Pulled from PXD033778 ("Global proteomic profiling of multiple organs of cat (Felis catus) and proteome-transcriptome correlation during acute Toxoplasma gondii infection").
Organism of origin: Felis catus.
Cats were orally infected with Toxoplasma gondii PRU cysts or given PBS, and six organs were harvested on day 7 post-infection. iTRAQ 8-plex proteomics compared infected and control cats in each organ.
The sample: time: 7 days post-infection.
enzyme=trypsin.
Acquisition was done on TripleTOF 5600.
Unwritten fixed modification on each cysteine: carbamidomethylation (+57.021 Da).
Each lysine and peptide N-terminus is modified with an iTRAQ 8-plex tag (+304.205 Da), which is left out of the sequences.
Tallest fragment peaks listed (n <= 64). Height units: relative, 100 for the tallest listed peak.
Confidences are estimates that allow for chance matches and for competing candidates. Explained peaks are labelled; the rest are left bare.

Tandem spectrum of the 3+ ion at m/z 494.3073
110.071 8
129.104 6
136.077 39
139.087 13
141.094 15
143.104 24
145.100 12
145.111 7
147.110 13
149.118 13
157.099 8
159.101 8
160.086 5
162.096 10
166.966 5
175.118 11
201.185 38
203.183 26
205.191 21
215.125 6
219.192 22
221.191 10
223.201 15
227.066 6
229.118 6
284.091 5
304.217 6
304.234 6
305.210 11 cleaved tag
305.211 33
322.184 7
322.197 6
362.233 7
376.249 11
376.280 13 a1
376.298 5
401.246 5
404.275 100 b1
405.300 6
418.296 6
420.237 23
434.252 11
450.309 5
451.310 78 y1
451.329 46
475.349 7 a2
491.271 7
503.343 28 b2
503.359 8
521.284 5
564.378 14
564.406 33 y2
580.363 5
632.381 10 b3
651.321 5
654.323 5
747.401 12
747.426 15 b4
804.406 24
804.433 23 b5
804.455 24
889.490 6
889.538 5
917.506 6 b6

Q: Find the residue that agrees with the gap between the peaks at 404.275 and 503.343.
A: The separation is 99.068, consistent with valine (V) at residue mass 99.068.

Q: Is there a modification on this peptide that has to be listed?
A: No.

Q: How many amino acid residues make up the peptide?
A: The peptide is 8 residues long.

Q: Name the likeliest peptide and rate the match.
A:
- VVEDGILK, probability 99%

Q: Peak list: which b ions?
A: b1, b2, b3, b4, b5 and b6.